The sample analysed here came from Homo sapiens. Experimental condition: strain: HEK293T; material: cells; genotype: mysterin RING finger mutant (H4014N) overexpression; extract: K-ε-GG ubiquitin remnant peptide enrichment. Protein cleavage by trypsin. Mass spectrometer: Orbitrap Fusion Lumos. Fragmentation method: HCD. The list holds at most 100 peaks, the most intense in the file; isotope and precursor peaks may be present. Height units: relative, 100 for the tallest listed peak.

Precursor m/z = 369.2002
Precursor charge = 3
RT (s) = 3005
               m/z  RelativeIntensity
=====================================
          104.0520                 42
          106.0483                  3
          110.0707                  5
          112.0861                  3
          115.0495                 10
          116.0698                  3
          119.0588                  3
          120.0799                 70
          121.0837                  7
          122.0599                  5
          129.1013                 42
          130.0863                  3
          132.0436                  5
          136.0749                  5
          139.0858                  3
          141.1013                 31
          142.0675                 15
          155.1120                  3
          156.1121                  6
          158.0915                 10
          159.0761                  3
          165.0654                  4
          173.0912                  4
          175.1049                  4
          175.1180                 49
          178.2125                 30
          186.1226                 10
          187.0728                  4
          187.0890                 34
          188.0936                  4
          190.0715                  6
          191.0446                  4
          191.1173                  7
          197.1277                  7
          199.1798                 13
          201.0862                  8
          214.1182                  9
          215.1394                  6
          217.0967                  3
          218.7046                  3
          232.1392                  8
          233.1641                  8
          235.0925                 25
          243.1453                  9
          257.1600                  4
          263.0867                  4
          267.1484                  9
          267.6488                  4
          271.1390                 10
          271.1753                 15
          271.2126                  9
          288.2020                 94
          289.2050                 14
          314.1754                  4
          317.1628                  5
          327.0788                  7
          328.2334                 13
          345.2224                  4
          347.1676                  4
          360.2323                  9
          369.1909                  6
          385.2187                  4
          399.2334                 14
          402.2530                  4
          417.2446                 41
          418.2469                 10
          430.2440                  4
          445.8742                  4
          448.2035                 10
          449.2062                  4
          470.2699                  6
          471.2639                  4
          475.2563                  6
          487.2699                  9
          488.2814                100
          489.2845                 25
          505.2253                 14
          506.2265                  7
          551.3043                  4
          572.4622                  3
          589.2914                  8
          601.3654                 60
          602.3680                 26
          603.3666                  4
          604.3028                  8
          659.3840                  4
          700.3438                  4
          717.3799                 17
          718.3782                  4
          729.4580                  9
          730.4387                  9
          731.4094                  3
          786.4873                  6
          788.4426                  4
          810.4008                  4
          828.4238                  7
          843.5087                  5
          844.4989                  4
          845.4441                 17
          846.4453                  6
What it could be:
1. MMK[+114.0429]IAEIR: almost certain, 99%
PTMs: a diglycine remnant of ubiquitin on K3 | Theoretical neutral mass: 1104.5784 Da | Precursor mass error: +0.4 ppm | Protein: Coatomer subunit alpha (COPA, P53621)
Fragment annotation:
* 488.2814 = y(4)
* 288.2020 = y(2)
* 601.3654 = y(5)
* 175.1180 = y(1)
* 104.0520 = imm(M)
* 417.2446 = y(3)
* 602.3680 = y(5) iso1
* 235.0925 = a(2)
* 489.2845 = y(4) iso1
* 271.1753 = y(2)-NH3
* 505.2253 = b(3)
* 289.2050 = y(2) iso1
* 399.2334 = y(3)-H2O
* 418.2469 = y(3) iso1
* 158.0915 = y(1)-NH3
* 487.2699 = int(MK[+114.0429]I)
* 201.0862 = int(AE)
* 506.2265 = b(3) iso1
* 470.2699 = y(4)-H2O
* 843.5087 = y(6)
* 173.0912 = int(AE-CO)
* 603.3666 = y(5) iso2
* 263.0867 = b(2)
* 112.0861 = imm(R-NH3)